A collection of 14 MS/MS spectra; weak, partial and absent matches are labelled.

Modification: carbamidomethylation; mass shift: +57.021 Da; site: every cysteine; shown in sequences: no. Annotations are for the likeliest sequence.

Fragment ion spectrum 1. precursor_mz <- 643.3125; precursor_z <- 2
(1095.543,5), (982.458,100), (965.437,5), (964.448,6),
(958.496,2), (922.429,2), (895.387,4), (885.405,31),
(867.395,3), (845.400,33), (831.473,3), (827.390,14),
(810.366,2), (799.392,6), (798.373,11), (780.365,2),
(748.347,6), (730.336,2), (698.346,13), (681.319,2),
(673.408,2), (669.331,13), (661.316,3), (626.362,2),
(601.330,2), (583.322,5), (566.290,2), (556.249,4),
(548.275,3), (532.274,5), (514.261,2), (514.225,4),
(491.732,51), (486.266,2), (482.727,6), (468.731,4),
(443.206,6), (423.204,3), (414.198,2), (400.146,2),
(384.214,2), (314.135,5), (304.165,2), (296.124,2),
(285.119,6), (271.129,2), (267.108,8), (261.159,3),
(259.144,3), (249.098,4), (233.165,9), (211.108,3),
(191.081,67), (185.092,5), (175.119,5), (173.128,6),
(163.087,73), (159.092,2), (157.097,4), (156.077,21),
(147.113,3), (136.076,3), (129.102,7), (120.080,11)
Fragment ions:
* 156.077 = y1
* 285.119 = y2
* 400.146 = y3
* 556.249 = y4
* 669.331 = y5
* 798.373 = y6
* 885.405 = y7
* 443.206 = y7++
* 982.458 = y8
* 491.732 = y8++
* 1095.543 = y9
* 548.275 = y9++
* 191.081 = b1
* 304.165 = b2
* 267.108 = y2-H2O
* 780.365 = y6-H2O
* 867.395 = y7-H2O
* 964.448 = y8-H2O
* 965.437 = y8-NH3
* 482.727 = y8-H2O++
* 163.087 = a1
* 157.097 = int PS-CO
* 185.092 = int PS
* 296.124 = int PSE-H2O
* 314.135 = int PSE
* 486.266 = int SELR
* 514.261 = int ELRD
* 583.322 = int PSELR
* 698.346 = int PSELRD
* 120.080 = Imm-F
Peptide candidates:
1. (+43.01)-FLPSELRDEH | 0.99
Molecular formula: C56H84N16O19 | Mass error: +0.5 ppm | Explained intensity: 75% | Species: Homo sapiens | Order taken from the database: none

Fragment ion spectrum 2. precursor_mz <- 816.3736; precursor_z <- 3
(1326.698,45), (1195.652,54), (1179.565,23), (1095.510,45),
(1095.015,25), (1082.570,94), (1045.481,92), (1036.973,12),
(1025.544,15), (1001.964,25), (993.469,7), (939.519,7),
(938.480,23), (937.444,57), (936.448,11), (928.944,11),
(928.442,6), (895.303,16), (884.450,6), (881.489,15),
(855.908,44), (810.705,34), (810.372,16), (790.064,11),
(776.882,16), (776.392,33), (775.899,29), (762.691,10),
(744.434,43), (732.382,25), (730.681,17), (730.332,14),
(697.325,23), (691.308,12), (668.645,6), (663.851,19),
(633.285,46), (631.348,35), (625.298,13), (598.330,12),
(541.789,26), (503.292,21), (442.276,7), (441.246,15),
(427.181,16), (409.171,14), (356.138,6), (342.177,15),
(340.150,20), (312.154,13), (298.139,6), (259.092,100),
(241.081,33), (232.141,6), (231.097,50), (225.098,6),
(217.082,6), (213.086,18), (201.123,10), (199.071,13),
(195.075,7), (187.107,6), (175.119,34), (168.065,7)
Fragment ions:
* 175.119 = y1
* 503.292 = y4
* 631.348 = y5
* 744.434 = y6
* 881.489 = y7
* 441.246 = y7++
* 1025.544 = y9
* 1082.570 = y10
* 541.789 = y10++
* 1195.652 = y11
* 598.330 = y11++
* 1326.698 = y12
* 663.851 = y12++
* 732.382 = y13++
* 775.899 = y14++
* 855.908 = y15++
* 937.444 = y16++
* 1001.964 = y17++
* 1045.481 = y18++
* 697.325 = y18+++
* 1095.015 = y19++
* 259.092 = b2
* 928.442 = y16-H2O++
* 1036.973 = y18-NH3++
* 241.081 = b2-H2O
* 340.150 = b3-H2O
* 427.181 = b4-H2O
* 231.097 = a2
* 810.372 = p-H2O+++
* 810.705 = p-NH3+++
* 187.107 = int VS
* 199.071 = int SE-H2O
* 201.123 = int SL
* 217.082 = int SE
* 225.098 = int SH
* 356.138 = int SHM
* 928.944 = y16-H2O++ 13C
* 1095.510 = y19++ 13C
Peptide candidates:
1. EEVSEYCSHMIGSGHLQSLQR | 0.99
Molecular formula: C101H159N31O36S2 | Mass error: -0.6 ppm | Explained intensity: 76% | Species: Homo sapiens | Order taken from the database: S13-G14, S18-Q20

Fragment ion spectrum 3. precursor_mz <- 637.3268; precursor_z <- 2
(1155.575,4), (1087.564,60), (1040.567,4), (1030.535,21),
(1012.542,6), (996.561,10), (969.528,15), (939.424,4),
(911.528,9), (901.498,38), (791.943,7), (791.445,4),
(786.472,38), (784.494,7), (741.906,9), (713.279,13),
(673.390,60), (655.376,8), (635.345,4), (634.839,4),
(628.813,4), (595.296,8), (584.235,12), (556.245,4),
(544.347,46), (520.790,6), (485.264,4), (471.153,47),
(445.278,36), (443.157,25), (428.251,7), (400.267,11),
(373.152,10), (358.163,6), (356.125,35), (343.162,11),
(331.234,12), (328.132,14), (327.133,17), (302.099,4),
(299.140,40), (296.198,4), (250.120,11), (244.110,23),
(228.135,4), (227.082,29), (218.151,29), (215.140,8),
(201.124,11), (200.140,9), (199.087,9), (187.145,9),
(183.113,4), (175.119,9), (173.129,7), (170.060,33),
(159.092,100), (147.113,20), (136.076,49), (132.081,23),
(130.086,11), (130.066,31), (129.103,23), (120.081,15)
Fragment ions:
* 147.113 = y1
* 218.151 = y2
* 331.234 = y3
* 445.278 = y4
* 544.347 = y5
* 673.390 = y6
* 786.472 = y7
* 901.498 = y8
* 1030.535 = y9
* 1087.564 = y10
* 244.110 = b2
* 373.152 = b3
* 129.103 = y1-H2O
* 130.086 = y1-NH3
* 200.140 = y2-H2O
* 201.124 = y2-NH3
* 428.251 = y4-NH3
* 655.376 = y6-H2O
* 1012.542 = y9-H2O
* 628.813 = p-NH3++
* 228.135 = int NI
* 302.099 = int GED
* 343.162 = int EVN
* 358.163 = int EDL
* 159.092 = Imm-W
Peptide candidates:
1. WGEDLEVNIAK | 0.99
Molecular formula: C57H88N14O19 | Mass error: +3.2 ppm | Explained intensity: 52% | Species: Homo sapiens | Order taken from the database: none

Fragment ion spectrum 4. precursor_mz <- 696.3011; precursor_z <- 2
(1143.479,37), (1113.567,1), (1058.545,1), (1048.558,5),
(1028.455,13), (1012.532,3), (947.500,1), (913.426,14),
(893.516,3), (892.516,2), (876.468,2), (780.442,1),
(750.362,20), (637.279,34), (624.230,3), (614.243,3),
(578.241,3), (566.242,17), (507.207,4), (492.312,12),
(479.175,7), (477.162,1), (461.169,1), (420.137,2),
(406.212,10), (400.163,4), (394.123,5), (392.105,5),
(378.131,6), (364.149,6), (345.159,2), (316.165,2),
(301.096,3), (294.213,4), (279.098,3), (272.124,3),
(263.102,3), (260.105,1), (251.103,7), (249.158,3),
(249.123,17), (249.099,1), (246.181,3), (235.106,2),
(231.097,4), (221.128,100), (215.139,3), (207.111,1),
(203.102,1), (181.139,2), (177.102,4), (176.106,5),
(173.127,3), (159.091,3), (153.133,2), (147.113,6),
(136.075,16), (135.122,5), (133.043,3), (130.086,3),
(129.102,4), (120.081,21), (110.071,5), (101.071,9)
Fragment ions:
* 147.113 = y1
* 246.181 = y2
* 406.212 = y3
* 566.242 = y4
* 637.279 = y5
* 750.362 = y6
* 913.426 = y7
* 1028.455 = y8
* 1143.479 = y9
* 249.123 = b2
* 364.149 = b3
* 479.175 = b4
* 129.102 = y1-H2O
* 130.086 = y1-NH3
* 461.169 = b4-H2O
* 624.230 = b5-H2O
* 221.128 = a2
* 235.106 = int FD-CO
* 251.103 = int DY-CO
* 260.105 = int CV
* 263.102 = int FD
* 279.098 = int DY
* 345.159 = int IAC
* 378.131 = int FDD
* 392.105 = int ACC
* 394.123 = int DDY
* 420.137 = int CCV
* 507.207 = int DDYI
* 120.081 = Imm-F
* 133.043 = Imm-C(cam)
* 136.075 = Imm-Y
Peptide candidates:
1. TFDDYIACCVK | 0.99
Molecular formula: C60H90N14O20S2 | Mass error: -1.5 ppm | Explained intensity: 78% | Species: Homo sapiens | Order taken from the database: T1-F2

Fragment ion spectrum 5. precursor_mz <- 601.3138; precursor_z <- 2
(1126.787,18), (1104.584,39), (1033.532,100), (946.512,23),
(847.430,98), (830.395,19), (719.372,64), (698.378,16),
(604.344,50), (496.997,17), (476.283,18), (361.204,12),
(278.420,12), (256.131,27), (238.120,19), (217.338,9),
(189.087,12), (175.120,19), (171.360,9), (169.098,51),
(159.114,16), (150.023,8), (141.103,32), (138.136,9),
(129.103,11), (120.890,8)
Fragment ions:
* 175.120 = y1
* 476.283 = y4
* 604.344 = y5
* 719.372 = y6
* 847.430 = y7
* 1033.532 = y9
* 169.098 = b2
* 256.131 = b3
* 238.120 = b3-H2O
* 141.103 = a2
Peptide candidates:
1. PASVQDQTTVR | 0.99
Molecular formula: C49H84N16O19 | Mass error: +2.6 ppm | Explained intensity: 67% | Species: Homo sapiens | Order taken from the database: P1-A2, T8-V10

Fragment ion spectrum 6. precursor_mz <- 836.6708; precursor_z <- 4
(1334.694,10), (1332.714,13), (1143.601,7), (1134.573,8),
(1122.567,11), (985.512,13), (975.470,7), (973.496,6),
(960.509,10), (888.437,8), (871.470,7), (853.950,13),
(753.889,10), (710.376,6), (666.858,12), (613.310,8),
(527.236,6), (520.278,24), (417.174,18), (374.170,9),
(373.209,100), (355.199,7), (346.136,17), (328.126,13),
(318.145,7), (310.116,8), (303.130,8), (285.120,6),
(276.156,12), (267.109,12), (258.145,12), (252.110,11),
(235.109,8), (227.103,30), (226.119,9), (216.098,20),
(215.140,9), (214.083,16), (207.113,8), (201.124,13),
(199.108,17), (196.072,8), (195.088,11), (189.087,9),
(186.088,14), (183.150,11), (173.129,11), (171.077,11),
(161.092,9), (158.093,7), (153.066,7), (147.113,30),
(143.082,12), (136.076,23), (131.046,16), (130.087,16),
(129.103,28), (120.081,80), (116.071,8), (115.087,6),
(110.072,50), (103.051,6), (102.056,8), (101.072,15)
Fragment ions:
* 147.113 = y1
* 276.156 = y2
* 373.209 = y3
* 520.278 = y4
* 871.470 = y7
* 985.512 = y8
* 1122.567 = y9
* 1332.714 = y11
* 666.858 = y11++
* 710.376 = y12++
* 753.889 = y13++
* 853.950 = y15++
* 131.046 = b1
* 346.136 = b3
* 417.174 = b4
* 129.103 = y1-H2O
* 130.087 = y1-NH3
* 258.145 = y2-H2O
* 355.199 = y3-H2O
* 1134.573 = y20-NH3++
* 214.083 = b2-H2O
* 328.126 = b3-H2O
* 103.051 = a1
* 318.145 = a3
* 158.093 = int NA-CO
* 173.129 = int SL-CO
* 186.088 = int NA
* 195.088 = int GH
* 199.108 = int PE-CO
* 201.124 = int SL
* 207.113 = int SF-CO
* 215.140 = int TL
* 216.098 = int TN
* 227.103 = int PE
* 235.109 = int SF
* 252.110 = int HN
* 374.170 = int FPE
* 101.072 = Imm-Q
* 102.056 = Imm-E
* 110.072 = Imm-H
* 120.081 = Imm-F
Peptide candidates:
1. (+43.01)-STNASFTLGHGFQFVSLSSPLHNHTLFPEK | 0.90
Molecular formula: C152H223N41O45 | Mass error: +3.6 ppm | Explained intensity: 78% | Species: Homo sapiens | Order taken from the database: T2-N3, S5-V15, S16-L17, P20-L21, H24-L26

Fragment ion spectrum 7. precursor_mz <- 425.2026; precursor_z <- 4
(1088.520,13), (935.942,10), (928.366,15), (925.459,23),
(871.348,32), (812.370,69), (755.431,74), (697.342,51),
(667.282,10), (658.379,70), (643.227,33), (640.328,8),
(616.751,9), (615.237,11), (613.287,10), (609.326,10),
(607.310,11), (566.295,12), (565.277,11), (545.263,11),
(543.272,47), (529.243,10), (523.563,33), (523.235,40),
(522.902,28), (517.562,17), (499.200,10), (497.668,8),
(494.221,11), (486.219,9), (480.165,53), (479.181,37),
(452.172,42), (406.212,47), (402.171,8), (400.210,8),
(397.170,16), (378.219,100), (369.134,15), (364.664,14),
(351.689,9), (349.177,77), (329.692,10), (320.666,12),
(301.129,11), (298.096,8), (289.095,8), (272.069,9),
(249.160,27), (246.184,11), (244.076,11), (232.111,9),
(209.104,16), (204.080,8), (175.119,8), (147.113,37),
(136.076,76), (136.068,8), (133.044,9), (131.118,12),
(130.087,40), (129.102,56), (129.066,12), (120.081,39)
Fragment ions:
* 147.113 = y1
* 246.184 = y2
* 406.212 = y3
* 543.272 = y4
* 640.328 = y5
* 320.666 = y5++
* 697.342 = y6
* 349.177 = y6++
* 812.370 = y7
* 925.459 = y8
* 1088.520 = y9
* 486.219 = y12+++
* 129.102 = y1-H2O
* 130.087 = y1-NH3
* 369.134 = int CAH
* 452.172 = int GPHC
* 494.221 = int PHCV
* 529.243 = int HYID
* 133.044 = Imm-C(cam)
* 136.076 = Imm-Y
Peptide candidates:
1. IQCAHYIDGPHCVK | 0.99
Molecular formula: C73H112N22O21S2 | Mass error: -0.1 ppm | Explained intensity: 42% | Species: Homo sapiens | Order taken from the database: I1-Q2, C3-H5

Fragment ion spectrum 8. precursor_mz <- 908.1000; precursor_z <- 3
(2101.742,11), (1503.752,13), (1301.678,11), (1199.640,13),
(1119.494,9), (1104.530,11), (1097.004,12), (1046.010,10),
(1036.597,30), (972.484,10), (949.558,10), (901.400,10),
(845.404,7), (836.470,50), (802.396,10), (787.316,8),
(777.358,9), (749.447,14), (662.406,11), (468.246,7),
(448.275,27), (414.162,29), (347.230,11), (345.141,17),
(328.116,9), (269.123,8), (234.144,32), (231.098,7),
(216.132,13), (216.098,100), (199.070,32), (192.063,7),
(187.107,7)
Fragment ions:
* 234.144 = y2
* 347.230 = y3
* 448.275 = y4
* 662.406 = y6
* 749.447 = y7
* 836.470 = y8
* 949.558 = y9
* 1036.597 = y10
* 1199.640 = y11
* 1046.010 = y19++
* 216.098 = b2
* 345.141 = b3
* 216.132 = y2-H2O
* 972.484 = y18-H2O++
* 199.070 = b2-NH3
* 328.116 = b3-NH3
* 414.162 = b4-H2O
* 187.107 = int SV
* 231.098 = int TE
Peptide candidates:
1. SQESVTEQ(+0.98)DSKDSTYSLSSTLTLSK | 0.80
2. SQESVTEQDSKDSTYSLSSTLTLSK selected as M+1 | 0.15
Either deamidation, or the instrument picked a heavier isotope.

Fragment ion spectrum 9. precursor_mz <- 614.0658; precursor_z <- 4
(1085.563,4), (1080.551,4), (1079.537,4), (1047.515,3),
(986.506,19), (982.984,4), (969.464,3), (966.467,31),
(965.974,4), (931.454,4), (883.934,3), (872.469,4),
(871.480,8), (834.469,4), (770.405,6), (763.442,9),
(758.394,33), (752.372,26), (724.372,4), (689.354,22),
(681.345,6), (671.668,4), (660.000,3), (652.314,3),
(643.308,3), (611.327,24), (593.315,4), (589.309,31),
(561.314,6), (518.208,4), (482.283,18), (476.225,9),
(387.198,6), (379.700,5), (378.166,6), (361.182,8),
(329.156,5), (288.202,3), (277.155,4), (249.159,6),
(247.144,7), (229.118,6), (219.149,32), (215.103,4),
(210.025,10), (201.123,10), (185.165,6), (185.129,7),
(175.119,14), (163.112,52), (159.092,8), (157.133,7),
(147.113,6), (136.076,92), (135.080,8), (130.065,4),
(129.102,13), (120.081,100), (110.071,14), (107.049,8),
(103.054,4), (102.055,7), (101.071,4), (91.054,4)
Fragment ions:
* 175.119 = y1
* 288.202 = y2
* 482.283 = y4
* 611.327 = y5
* 758.394 = y6
* 379.700 = y6++
* 871.480 = y7
* 986.506 = y8
* 1085.563 = y9
* 593.315 = y5-H2O
* 1080.551 = y19-H2O++
* 329.156 = b3-H2O
* 201.123 = int DI-CO
* 215.103 = int VD
* 229.118 = int DI
* 249.159 = int IY-CO
* 277.155 = int IY
* 378.166 = int YVD
* 476.225 = int RGDF
* 101.071 = Imm-Q
* 102.055 = Imm-E
* 110.071 = Imm-H
* 120.081 = Imm-F
* 136.076 = Imm-Y
Peptide candidates:
1. FQAGGRRGDFIYVDIFEGHLR | 0.90
Molecular formula: C112H165N33O30 | Mass error: -2.4 ppm | Explained intensity: 51% | Species: Homo sapiens | Order taken from the database: F1-Y12, G18-H19

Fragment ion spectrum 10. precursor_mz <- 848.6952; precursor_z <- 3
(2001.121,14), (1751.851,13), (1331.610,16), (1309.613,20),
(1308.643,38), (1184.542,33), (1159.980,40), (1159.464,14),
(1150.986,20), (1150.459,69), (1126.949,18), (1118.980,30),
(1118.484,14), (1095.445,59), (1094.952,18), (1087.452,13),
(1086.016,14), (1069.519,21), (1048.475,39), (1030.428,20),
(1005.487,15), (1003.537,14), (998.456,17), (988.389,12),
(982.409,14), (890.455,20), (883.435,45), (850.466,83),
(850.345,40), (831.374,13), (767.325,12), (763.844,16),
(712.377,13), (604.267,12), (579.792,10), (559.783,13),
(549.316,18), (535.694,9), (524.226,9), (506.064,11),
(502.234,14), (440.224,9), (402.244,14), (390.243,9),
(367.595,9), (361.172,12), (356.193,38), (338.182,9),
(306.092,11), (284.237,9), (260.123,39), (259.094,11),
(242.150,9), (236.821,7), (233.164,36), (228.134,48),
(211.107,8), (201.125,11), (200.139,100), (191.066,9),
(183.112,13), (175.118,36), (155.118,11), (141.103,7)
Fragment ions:
* 175.118 = y1
* 402.244 = y3
* 549.316 = y4
* 712.377 = y5
* 883.435 = y7
* 998.456 = y8
* 1069.519 = y9
* 1184.542 = y10
* 1331.610 = y11
* 1030.428 = y17++
* 1094.952 = y18++
* 228.134 = b2
* 356.193 = b3
* 1150.459 = y19-NH3++
* 211.107 = b2-NH3
* 338.182 = b3-H2O
* 200.139 = a2
Peptide candidates:
1. NLQEEM(+15.99)EEGHFDADGNYFLNR | 0.99
Molecular formula: C108H154N30O40S | Mass error: -0.8 ppm | Explained intensity: 37% | Species: Homo sapiens | Order taken from the database: N1-L2, E5-H10, G15-N16, L19-N20

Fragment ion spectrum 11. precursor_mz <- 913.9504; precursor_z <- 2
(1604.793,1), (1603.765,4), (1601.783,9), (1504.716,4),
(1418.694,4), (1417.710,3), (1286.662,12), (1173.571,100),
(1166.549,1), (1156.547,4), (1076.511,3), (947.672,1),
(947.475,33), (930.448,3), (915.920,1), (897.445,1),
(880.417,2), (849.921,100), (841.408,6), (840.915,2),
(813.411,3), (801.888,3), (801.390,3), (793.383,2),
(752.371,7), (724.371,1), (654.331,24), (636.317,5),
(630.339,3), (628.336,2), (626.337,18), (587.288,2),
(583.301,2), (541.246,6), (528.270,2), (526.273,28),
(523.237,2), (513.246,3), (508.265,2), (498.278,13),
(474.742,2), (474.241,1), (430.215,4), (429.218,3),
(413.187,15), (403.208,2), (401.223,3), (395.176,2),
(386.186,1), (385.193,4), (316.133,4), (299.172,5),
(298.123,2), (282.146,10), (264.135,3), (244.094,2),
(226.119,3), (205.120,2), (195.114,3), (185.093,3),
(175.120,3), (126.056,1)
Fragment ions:
* 175.120 = y1
* 403.208 = y3
* 630.339 = y5
* 947.475 = y8
* 474.241 = y8++
* 1076.511 = y9
* 1173.571 = y10
* 587.288 = y10++
* 1286.662 = y11
* 1417.710 = y12
* 1504.716 = y13
* 1601.783 = y14
* 801.390 = y14++
* 849.921 = y15++
* 226.119 = b3
* 541.246 = b6
* 654.331 = b7
* 880.417 = b9
* 385.193 = y3-H2O
* 386.186 = y3-NH3
* 498.278 = y4-H2O
* 930.448 = y8-NH3
* 1156.547 = y10-NH3
* 840.915 = y15-H2O++
* 841.408 = y15-NH3++
* 523.237 = b6-H2O
* 636.317 = b7-H2O
* 626.337 = a7
* 185.093 = int PS
* 195.114 = int PP
* 264.135 = int PPS-H2O
* 282.146 = int PPS
* 298.123 = int PSM-H2O
* 316.133 = int PSM
* 413.187 = int PPSM
* 429.218 = int PSML
* 526.273 = int PPSML
* 801.888 = y14++ 13C
Peptide candidates:
1. GAPPSMLPEPGYNINNR | 0.99
Molecular formula: C79H123N23O25S | Mass error: +4.4 ppm | Explained intensity: 88% | Species: Homo sapiens | Order taken from the database: G1-A2, P10-Y12, N13-I14

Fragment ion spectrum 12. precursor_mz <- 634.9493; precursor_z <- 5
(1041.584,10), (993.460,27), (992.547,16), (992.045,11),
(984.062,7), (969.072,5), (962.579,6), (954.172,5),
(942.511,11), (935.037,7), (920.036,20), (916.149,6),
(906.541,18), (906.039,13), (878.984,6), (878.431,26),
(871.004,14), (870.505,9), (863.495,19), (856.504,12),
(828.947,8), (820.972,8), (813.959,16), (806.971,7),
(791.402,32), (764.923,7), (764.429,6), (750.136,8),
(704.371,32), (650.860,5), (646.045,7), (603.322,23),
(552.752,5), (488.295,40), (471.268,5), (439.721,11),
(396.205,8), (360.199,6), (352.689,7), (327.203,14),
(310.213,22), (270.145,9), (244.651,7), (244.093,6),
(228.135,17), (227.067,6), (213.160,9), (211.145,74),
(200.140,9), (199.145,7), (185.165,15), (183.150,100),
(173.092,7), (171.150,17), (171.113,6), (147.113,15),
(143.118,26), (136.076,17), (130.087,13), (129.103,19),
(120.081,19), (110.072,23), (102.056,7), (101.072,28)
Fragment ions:
* 147.113 = y1
* 488.295 = y4
* 244.651 = y4++
* 603.322 = y5
* 704.371 = y6
* 352.689 = y6++
* 791.402 = y7
* 396.205 = y7++
* 878.431 = y8
* 439.721 = y8++
* 993.460 = y9
* 954.172 = y26+++
* 211.145 = b2
* 310.213 = b3
* 646.045 = b18+++
* 129.103 = y1-H2O
* 130.087 = y1-NH3
* 200.140 = y2-H2O
* 471.268 = y4-NH3
* 552.752 = y10-NH3++
* 183.150 = a2
* 143.118 = int GL-CO
* 171.113 = int GL
* 171.150 = int VV-CO
* 185.165 = int LV-CO
* 199.145 = int VV
* 213.160 = int LV
* 228.135 = int VQ
* 244.093 = int QD
* 327.203 = int VVQ
* 101.072 = Imm-Q
* 120.081 = Imm-F
Peptide candidates:
1. PLVVQVPTFARRSNVLTGLQDSSTDNRAK selected as M+1 | 0.90
Molecular formula: C136H229N43O44 | Explained intensity: 67% | Species: Homo sapiens | Order taken from the database: P1-L2, V4-G18, L19-Q20, N26-A28

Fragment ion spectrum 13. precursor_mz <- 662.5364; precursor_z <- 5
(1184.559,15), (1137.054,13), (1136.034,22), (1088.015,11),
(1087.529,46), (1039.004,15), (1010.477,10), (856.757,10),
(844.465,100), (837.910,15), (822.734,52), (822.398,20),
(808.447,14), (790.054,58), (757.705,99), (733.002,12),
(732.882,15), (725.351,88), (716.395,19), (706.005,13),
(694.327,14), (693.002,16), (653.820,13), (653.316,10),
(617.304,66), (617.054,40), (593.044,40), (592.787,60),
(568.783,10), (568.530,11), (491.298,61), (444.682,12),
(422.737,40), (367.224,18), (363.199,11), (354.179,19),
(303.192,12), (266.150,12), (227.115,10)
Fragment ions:
* 227.115 = y2
* 694.327 = y6
* 1184.559 = y10
* 592.787 = y10++
* 725.351 = y12++
* 837.910 = y14++
* 1039.004 = y18++
* 693.002 = y18+++
* 1087.529 = y19++
* 1136.034 = y20++
* 757.705 = y20+++
* 790.054 = y21+++
* 822.398 = y22+++
* 491.298 = b5
* 844.465 = b8
* 422.737 = b8++
* 266.150 = int PPA
* 354.179 = int PQQ
* 822.734 = y22+++ 13C
Peptide candidates:
1. KPPPAPQQPPPPPAPHPQQHPQQHPQNQAH | 0.90
Molecular formula: C148H218N48O40 | Mass error: -1.3 ppm | Explained intensity: 68% | Species: Homo sapiens | Order taken from the database: K1-A5, P6-Q8, P13-H16, P17-Q18, Q19-H20, P21-H24, P25-Q28, A29-H30

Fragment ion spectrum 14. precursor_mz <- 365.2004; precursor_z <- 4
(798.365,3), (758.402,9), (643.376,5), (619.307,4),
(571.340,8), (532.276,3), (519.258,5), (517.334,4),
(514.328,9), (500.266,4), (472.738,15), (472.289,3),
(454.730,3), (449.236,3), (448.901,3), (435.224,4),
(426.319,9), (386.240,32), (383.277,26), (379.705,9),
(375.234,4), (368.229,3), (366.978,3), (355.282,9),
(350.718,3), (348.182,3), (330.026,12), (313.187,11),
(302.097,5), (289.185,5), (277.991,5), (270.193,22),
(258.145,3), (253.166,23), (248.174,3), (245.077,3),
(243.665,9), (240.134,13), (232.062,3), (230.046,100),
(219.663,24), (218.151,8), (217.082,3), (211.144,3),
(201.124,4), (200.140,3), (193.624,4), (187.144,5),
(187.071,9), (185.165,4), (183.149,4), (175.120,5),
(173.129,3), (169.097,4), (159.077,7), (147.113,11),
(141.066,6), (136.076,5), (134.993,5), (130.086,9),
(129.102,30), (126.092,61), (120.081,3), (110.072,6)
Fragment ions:
* 147.113 = y1
* 218.151 = y2
* 289.185 = y3
* 386.240 = y4
* 193.624 = y4++
* 514.328 = y5
* 643.376 = y6
* 758.402 = y7
* 379.705 = y7++
* 448.901 = y12+++
* 270.193 = b2
* 383.277 = b3
* 571.340 = b5
* 472.738 = b8++
* 129.102 = y1-H2O
* 130.086 = y1-NH3
* 200.140 = y2-H2O
* 201.124 = y2-NH3
* 368.229 = y4-H2O
* 313.187 = y6-H2O++
* 435.224 = y8-H2O++
* 253.166 = b2-NH3
* 355.282 = a3
* 240.134 = int PAA
* 302.097 = int GED
* 449.236 = y12+++ 13C
Peptide candidates:
1. IRLMGEDEKPAAK | 0.99
Molecular formula: C62H108N18O20S | Mass error: +1.2 ppm | Explained intensity: 45% | Species: Homo sapiens | Order taken from the database: M4-G5

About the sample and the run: organism=Homo sapiens. Fragmentation technique: HCD.